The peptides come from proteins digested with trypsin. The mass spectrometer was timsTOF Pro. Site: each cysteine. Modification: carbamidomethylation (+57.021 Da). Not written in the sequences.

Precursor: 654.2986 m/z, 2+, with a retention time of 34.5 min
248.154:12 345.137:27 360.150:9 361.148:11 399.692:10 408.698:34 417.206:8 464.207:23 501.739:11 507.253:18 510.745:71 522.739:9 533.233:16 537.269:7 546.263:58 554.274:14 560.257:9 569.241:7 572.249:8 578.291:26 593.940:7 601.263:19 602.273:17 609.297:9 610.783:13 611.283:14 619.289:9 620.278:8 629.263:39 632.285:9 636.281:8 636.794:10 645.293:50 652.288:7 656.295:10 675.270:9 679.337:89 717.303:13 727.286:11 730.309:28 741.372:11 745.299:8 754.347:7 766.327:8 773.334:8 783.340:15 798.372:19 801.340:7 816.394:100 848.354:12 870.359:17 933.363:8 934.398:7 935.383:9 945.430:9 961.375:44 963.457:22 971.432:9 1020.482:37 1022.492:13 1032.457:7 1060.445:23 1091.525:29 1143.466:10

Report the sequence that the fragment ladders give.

Precursor at m/z 654.2986 and 2+, hence neutral mass 1306.583 Da.

y series | from C-terminus | start H2O + H+ (19.018):
y2 248.154: +229.136 = perhaps K + T (order unknown)
y4 507.253: +259.099 = perhaps C(+57.02) + V, or M + Q (order unknown)
y5 578.291: +71.038 = A
y6 679.337: +101.046 = T
y7 816.394: +137.057 = H
y8 963.457: +147.063 = F
y9 1020.482: +57.025 = G
y10 1091.525: +71.043 = A
From the last y ion to the whole peptide (MH+): 216.06 = perhaps D + T, or E + S (order unknown)

From a start of one proton (1.007), the b ions read from the N-terminal end:
b 345.137: +344.130 = a stretch that the mass alone does not identify
b 629.263: +284.126 = perhaps F + H (order unknown)
b 730.309: +101.046 = T
b 801.340: +71.031 = A
b 961.375: +160.035 = C(+57.02)
b 1060.445: +99.070 = V
Delta (MH+ - H2O - last b): 229.13 = perhaps K + T (order unknown)

Partial sequence: {216.06}AGFHTACV{229.136}.

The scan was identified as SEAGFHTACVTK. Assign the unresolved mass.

216.06 Da is SE, whose residues add up to 216.075.
229.136 Da is TK, whose residues add up to 229.143.
Its calculated mass is 1306.598 Da, and the precursor gives 1306.583.

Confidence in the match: 0.99
Peak identities:
248.154	y(2)
345.137	b(4)
361.148	internal-CVT
399.692	y(7)-H2O++
408.698	y(7)++
501.739	y(9)-H2O++
507.253	y(4)
510.745	y(9)++
546.263	y(10)++
572.249	b(11)-H2O++
578.291	y(5)
601.263	a(6)
602.273	y(11)-NH3++
610.783	y(11)++
611.283	y(11)++ iso1
629.263	b(6)
645.293	precursor-H2O++
679.337	y(6)
730.309	b(7)
783.340	b(8)-H2O
801.340	b(8)
816.394	y(7)
961.375	b(9)
963.457	y(8)
1020.482	y(9)
1060.445	b(10)
1091.525	y(10)
1143.466	b(11)-H2O